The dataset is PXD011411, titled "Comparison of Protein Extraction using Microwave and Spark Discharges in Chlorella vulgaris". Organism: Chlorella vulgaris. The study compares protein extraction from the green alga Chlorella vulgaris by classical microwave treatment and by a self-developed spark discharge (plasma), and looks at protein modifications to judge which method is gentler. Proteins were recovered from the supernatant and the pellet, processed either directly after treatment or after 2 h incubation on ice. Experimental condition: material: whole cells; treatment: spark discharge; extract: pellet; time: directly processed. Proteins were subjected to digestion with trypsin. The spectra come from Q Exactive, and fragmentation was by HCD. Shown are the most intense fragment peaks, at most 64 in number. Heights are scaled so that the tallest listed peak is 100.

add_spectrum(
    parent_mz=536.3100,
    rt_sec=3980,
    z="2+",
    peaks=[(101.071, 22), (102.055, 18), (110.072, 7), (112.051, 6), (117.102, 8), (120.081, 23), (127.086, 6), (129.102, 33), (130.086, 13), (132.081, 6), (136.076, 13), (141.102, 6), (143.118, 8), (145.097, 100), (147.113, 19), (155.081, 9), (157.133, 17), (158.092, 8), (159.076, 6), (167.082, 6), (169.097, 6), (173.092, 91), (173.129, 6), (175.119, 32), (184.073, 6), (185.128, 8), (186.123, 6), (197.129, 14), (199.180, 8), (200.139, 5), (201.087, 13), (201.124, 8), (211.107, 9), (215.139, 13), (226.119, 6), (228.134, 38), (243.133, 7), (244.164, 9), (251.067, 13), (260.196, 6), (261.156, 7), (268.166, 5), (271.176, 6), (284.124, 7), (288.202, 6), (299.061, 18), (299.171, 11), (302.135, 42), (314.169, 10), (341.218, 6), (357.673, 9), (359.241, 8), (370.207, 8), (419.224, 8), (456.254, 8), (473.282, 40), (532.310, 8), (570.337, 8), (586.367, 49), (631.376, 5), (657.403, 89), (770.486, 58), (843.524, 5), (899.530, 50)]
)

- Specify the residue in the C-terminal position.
  Arginine (R).

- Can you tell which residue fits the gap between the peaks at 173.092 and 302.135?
  Here the gap is 129.043, a match for glutamate (E) with its residue mass of 129.043.

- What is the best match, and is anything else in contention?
  TAELAINAIR (99%)

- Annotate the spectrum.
  175.12 y1, 288.20 y2, 359.24 y3, 473.28 y4, 586.37 y5, 657.40 y6, 770.49 y7, 899.53 y8, 173.09 b2, 302.14 b3, 158.09 y1-17, 271.18 y2-17, 456.25 y4-17, 155.08 b2-18, 284.12 b3-18, 145.10 a2, 157.13 internal-LA-28, 185.13 internal-LA, 200.14 internal-IN-28, 201.09 internal-AE, 215.14 internal-EL-28, 228.13 internal-IN, 243.13 internal-EL, 299.17 internal-AIN, 314.17 internal-AEL, 370.21 internal-AINA, 102.06 immonium E

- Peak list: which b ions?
  b2 and b3.

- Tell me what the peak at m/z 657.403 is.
  The peak at m/z 657.403 is the ion y6, which here means the last 6 residues (AINAIR), charge 1+.

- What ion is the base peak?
  At m/z 145.097 the ion is a2, which denotes the first 2 residues (TA), charge 1+, minus CO.

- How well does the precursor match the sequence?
  The m/z should be 536.3115 in theory, so the error is -2.8 ppm.